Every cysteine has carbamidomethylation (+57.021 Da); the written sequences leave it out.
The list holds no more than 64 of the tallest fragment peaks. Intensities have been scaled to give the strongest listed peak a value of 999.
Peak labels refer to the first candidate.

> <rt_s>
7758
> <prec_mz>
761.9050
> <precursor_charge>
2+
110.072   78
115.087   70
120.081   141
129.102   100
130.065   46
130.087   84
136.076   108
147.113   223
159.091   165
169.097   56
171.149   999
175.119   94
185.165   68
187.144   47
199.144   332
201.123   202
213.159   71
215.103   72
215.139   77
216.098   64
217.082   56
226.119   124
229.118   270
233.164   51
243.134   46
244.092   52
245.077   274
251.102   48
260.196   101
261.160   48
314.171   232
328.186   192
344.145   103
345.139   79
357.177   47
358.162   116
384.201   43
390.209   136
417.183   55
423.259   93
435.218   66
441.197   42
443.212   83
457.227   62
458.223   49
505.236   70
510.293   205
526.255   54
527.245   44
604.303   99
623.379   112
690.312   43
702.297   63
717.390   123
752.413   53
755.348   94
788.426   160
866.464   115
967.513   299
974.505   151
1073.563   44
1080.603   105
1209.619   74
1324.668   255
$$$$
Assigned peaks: y1 +K = 147.113, y2 +I = 260.196, y3 +Y = 423.259, y4 +S = 510.293, y5 +L = 623.379, y6 +E = 752.413, y7 +N = 866.464, y8 +T = 967.513, y9 +L = 1080.603, y10 +E = 1209.619, y11 +D = 1324.668, b2 +VV = 199.144, b3 +D = 314.171, b4 +E = 443.212, y1-H2O = 129.102, y1-NH3 = 130.087, a2 = 171.149, int LT-CO = 187.144, int LS = 201.123, int VD = 215.103, int LT = 215.139, int TN = 216.098, int DE-CO = 217.082, int EL = 243.134, int NE = 244.092, int DE = 245.077, int SY = 251.102, int VDE = 344.145, int TNE = 345.139, int NEL = 357.177, int DEL = 358.162, int VDEL = 457.227, int ELTN = 458.223, immonium Y = 136.076
What it could be:
1) VVDELTNELSYIK (very strong, 99%)
Precursor error: +1.8 ppm
Measured neutral mass: 1521.795 Da
Further peaks fit a co-eluting peptide: VFHQENPQASAVWAIVDSQR/3 at m/z 761.38, with y1 = 175.119, b3 = 384.201, y3 = 390.209, y4 = 505.236, y5 = 604.303, y6 = 717.390, b6 = 755.348, y7 = 788.426, y8 = 974.505

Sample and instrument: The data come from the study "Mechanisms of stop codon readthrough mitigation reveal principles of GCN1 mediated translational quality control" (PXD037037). Species in the dataset: Caenorhabditis elegans and Homo sapiens. The protease used was trypsin. Which instrument and fragmentation? Q Exactive HF and HCD.